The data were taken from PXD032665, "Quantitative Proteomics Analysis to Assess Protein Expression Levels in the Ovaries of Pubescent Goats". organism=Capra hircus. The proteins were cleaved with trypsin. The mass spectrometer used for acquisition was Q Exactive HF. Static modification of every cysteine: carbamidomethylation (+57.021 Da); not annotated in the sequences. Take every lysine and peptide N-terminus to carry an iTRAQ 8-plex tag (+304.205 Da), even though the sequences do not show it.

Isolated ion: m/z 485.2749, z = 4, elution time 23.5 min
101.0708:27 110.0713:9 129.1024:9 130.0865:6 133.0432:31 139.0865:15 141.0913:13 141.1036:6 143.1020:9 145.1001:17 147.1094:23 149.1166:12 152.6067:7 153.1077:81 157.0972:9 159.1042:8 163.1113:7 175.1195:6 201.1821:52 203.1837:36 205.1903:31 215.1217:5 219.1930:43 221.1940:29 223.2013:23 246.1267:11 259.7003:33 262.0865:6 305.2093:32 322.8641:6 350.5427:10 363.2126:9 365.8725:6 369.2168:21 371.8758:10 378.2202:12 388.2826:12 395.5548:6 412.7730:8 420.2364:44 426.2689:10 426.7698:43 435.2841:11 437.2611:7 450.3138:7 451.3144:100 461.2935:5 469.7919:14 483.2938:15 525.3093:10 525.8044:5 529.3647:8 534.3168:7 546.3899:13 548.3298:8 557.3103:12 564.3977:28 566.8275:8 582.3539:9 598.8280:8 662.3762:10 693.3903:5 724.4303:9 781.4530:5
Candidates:
1. DKNM[Oxidation]TCIK: 99%
Modified residues: oxidation on M4
Formula: C61[13C]21H144N21[15N]3O24S2
Monoisotopic mass: 1937.0842 Da
Precursor error: -7.1 ppm
Bonds covered: 6 of 7
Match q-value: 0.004
Assignments: {"451.3144": "y1+", "564.3977": "y2+", "724.4303": "y3+", "420.2364": "b1+", "426.7698": "b2++", "557.3103": "b4++", "546.3899": "y2-H2O+", "598.8280": "b5-H2O++", "133.0432": "immonium C(cam)", "305.2093": "intact tag"}